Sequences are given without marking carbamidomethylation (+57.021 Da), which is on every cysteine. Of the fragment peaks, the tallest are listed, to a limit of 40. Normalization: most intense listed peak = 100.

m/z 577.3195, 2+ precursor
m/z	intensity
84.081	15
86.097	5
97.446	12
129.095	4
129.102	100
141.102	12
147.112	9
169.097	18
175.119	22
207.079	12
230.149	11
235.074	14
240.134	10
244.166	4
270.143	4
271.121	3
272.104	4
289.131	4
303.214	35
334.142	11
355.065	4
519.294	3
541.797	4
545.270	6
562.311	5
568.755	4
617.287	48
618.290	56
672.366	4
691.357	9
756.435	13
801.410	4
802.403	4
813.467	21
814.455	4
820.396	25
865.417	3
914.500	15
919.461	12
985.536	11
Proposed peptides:
1) APATGPVAADKR (confidence 0.99)
Chemical formula: C49H84N16O16 | Error: -0.6 ppm | Matched intensity: 28% | From protein: Potassium/sodium hyperpolarization-activated cyclic nucleotide-gated channel 1 (Hcn1, O88704) | Organism: Mus musculus
Peaks accounted for: 303.214: y(2), 175.119: y(1), 169.097: b(2), 84.081: imm. K-NH3, 914.500: y(9), 756.435: y(7), 141.102: a(2), 985.536: y(10), 240.134: b(3), 270.143: PAT internal, 541.797: y(11)++

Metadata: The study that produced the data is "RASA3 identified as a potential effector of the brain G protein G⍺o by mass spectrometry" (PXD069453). Organism(s): Mus musculus. Experimental condition: material: whole brain lysate immunoprecipitate; treatment: anti-Gαo IP, GTPγS; dose: 100 µM nucleotide; extract: gel plug in-gel tryptic digest. The peptides come from proteins digested with trypsin. The fragmentation method was HCD, and the measurements were made on Q Exactive Plus.